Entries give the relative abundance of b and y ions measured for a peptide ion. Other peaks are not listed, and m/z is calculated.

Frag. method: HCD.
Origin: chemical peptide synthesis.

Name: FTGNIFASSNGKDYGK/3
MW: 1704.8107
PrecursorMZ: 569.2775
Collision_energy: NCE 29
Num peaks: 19
147.113 85 y1
204.134 20 y2
249.123 33 b2
367.198 25 y3
478.228 16 y9(2+)
482.225 8 y4
513.746 16 y10(2+)
587.280 72 y11(2+)
643.822 24 y12(2+)
667.341 14 y6
700.844 11 y13(2+)
729.355 100 y14(2+)
751.377 8 b7
779.878 40 y15(2+)
781.384 21 y7
868.416 17 y8
955.448 36 y9
1026.485 36 y10
1173.553 28 y11

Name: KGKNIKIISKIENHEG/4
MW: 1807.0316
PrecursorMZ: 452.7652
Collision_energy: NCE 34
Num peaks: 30
186.124 57 b2
205.082 11 y2
299.208 10 b8(3+)
314.219 14 b3
335.224 24 b6(2+)
342.141 58 y3
349.659 21 y6(2+)
370.917 8 b10(3+)
391.766 27 b7(2+)
413.706 20 y7(2+)
428.262 29 b4
456.184 52 y4
457.222 52 y8(2+)
491.824 28 b9(2+)
513.764 46 y9(2+)
535.326 13 b14(3+)
541.346 50 b5
555.872 19 b10(2+)
560.653 57 y15(3+)
570.306 44 y10(2+)
585.226 100 y5
634.354 24 y11(2+)
669.441 33 b6
698.310 65 y6
747.917 16 y13(2+)
826.405 24 y7
895.609 12 b8
913.437 46 y8
982.641 12 b9
1026.521 22 y9

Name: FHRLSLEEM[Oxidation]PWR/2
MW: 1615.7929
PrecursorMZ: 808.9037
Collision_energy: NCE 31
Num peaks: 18
175.119 97 y1
285.135 68 b2
441.236 76 b3
458.251 30 y3
506.764 9 b8(2+)
580.282 14 b9(2+)
605.286 35 y4
641.352 9 b5
666.840 26 y10(2+)
735.370 14 y11(2+)
863.372 8 y6
883.478 48 b7
976.456 9 y7
1012.521 100 b8
1063.488 21 y8
1159.556 28 b9
1176.572 28 y9
1442.688 15 b11

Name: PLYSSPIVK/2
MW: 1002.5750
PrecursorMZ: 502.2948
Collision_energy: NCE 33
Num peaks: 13
147.113 21 y1
211.144 51 b2
246.181 19 y2
374.207 7 b3
456.318 35 y4
461.239 2 b4
543.350 13 y5
548.271 16 b5
630.382 30 y6
645.324 5 b6
758.408 5 b7
793.445 100 y7
906.529 44 y8

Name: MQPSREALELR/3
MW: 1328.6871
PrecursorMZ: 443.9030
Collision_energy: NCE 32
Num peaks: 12
175.119 8 y1
260.106 6 b2
265.668 1 y4(2+)
288.203 19 y2
417.246 2 y3
443.759 2 y7(2+)
487.275 3 y8(2+)
530.330 2 y4
535.801 100 y9(2+)
599.831 6 y10(2+)
601.367 2 y5
730.409 3 y6

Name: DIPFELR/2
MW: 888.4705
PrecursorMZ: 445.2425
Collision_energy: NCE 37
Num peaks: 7
175.119 41 y1
229.118 13 b2
288.203 60 y2
331.187 27 y5(2+)
417.246 28 y3
564.314 100 y4
661.367 84 y5

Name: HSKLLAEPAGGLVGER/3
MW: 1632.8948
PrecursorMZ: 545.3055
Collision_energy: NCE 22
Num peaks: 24
175.119 1 y1
287.171 1 y5(2+)
325.703 1 b6(2+)
361.183 8 y3
390.224 41 b7(2+)
428.238 100 y9(2+)
438.751 15 b8(2+)
460.251 11 y4
474.269 29 b9(2+)
492.759 5 y10(2+)
502.780 9 b10(2+)
531.291 6 b11(2+)
573.336 2 y5
587.833 9 b12(2+)
630.357 9 y6
637.367 7 b13(2+)
650.398 4 b6
687.378 31 y7
730.399 2 b15(2+)
748.925 5 y15(2+)
758.416 10 y8
779.441 44 b7
855.468 36 y9
984.511 1 y10

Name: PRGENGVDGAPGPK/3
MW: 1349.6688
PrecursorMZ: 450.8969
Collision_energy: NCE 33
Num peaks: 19
147.113 6 y1
199.624 5 y4(2+)
220.616 1 b4(2+)
244.166 16 y2
254.161 5 b2
277.638 2 b5(2+)
301.187 9 y3
306.148 4 b6(2+)
398.240 67 y4
413.196 4 b8(2+)
440.225 7 b4
469.277 4 y5
526.298 27 y6
554.263 8 b12(2+)
554.268 8 b5
611.290 100 b6
641.325 86 y7
710.358 4 b7
740.394 4 y8

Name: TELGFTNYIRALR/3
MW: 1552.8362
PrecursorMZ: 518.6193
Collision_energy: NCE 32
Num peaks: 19
175.119 7 y1
231.098 37 b2
258.174 1 y4(2+)
288.203 1 y2
314.716 1 y5(2+)
344.182 1 b3
359.240 1 y3
396.248 1 y6(2+)
453.269 2 y7(2+)
503.793 11 y8(2+)
515.341 1 y4
577.327 12 y9(2+)
605.838 76 y10(2+)
628.425 1 y5
662.380 100 y11(2+)
726.902 6 y12(2+)
791.489 1 y6
905.532 1 y7
1006.579 1 y8

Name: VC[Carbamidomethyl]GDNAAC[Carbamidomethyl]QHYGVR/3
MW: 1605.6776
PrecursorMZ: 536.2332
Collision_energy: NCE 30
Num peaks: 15
175.119 21 y1
260.106 19 b2
331.209 17 y3
460.214 8 y7(2+)
494.272 18 y4
495.732 22 y8(2+)
531.251 20 y9(2+)
588.272 26 y10(2+)
631.331 16 y5
645.786 15 y11(2+)
674.297 100 y12(2+)
754.312 58 y13(2+)
759.390 15 y6
919.420 23 y7
990.457 18 y8

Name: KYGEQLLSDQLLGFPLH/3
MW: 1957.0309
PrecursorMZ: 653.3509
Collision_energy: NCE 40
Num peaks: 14
146.586 1 b2(2+)
156.077 100 y1
269.161 6 y2
366.214 22 y3
478.230 1 b4
513.282 6 y4
570.303 9 y5
606.288 4 b5
683.388 3 y6
719.372 6 b6
832.456 3 b7
919.488 2 b8
1034.515 1 b9
1162.574 3 b10

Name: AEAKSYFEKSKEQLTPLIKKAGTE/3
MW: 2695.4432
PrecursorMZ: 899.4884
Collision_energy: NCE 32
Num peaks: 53
148.060 12 y1
201.087 77 b2
244.129 3 b5(2+)
249.108 8 y2
272.124 23 b3
306.130 2 y3
377.167 4 y4
400.219 18 b4
430.266 3 y8(2+)
478.792 41 y9(2+)
487.251 35 b5
505.262 64 y5
529.316 11 y10(2+)
571.280 2 b10(2+)
633.357 47 y6
635.327 11 b11(2+)
650.314 12 b6
699.849 9 b12(2+)
714.409 8 y13(2+)
746.441 19 y7
763.878 18 b13(2+)
778.456 5 y14(2+)
797.383 10 b7
820.420 22 b14(2+)
821.972 8 y15(2+)
859.525 7 y8
870.944 36 b15(2+)
886.020 8 y16(2+)
926.425 7 b8
950.541 8 y17(2+)
956.578 100 y9
976.012 6 b17(2+)
1024.075 14 y18(2+)
1032.554 7 b18(2+)
1054.520 6 b9
1057.625 26 y10
1096.602 4 b19(2+)
1105.607 14 y19(2+)
1141.552 4 b10
1149.123 30 y20(2+)
1160.649 3 b20(2+)
1170.709 11 y11
1213.171 5 y21(2+)
1248.689 7 y22(2+)
1269.647 3 b11
1298.768 5 y12
1398.690 2 b12
1427.810 6 y13
1526.749 2 b13
1555.905 2 y14
1639.833 2 b14
1642.937 4 y15
1740.880 3 b15